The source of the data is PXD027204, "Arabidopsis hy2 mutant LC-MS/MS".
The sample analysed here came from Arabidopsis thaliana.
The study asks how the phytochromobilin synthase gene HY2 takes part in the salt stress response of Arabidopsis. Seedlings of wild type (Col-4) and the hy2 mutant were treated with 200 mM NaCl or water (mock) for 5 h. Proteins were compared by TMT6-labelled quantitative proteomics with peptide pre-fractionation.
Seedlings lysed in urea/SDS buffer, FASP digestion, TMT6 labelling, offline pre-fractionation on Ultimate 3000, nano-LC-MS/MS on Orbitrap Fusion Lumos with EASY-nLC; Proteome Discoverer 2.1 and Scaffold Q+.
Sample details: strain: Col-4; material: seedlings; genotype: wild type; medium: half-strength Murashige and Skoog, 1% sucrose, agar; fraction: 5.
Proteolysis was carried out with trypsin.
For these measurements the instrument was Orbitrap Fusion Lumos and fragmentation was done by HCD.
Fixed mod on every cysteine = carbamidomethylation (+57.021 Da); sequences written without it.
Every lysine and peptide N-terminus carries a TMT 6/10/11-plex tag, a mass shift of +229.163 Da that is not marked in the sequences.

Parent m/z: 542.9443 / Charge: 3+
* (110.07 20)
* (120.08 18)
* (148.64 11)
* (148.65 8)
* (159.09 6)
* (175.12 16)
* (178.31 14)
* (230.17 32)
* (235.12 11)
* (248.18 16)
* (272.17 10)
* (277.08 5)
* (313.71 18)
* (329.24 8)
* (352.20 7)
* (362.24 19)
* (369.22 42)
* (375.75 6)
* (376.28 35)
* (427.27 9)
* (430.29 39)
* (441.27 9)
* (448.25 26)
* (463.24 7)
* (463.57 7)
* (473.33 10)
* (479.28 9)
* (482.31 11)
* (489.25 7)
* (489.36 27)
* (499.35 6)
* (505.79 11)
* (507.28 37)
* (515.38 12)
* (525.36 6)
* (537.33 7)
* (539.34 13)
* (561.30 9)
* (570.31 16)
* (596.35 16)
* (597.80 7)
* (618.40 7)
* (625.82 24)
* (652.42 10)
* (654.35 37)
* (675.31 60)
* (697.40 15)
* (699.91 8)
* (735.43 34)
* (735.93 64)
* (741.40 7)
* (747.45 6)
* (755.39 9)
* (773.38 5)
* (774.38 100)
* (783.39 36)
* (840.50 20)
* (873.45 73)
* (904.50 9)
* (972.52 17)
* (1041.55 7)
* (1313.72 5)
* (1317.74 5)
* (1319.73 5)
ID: GGYFEM[Oxidation]TNLPPR
How sure: 70%
Lower-ranked matches: GGYFEM[Oxidation]TNIPPR [30%]
I/L variants: identical fragment masses.
Neutral mass: 1625.811 Da
Peak identities (best match): 175.12 y1 +R, 272.17 y2 +P, 369.22 y3 +P, 482.31 y4 +L, 596.35 y5 +N, 697.40 y6 +T, 507.28 b3 +GGY, 654.35 b4 +F, 783.39 b5 +E, 352.20 y3-NH3, 479.28 a3, 755.39 a5, 120.08 imm(F), 230.17 tag ion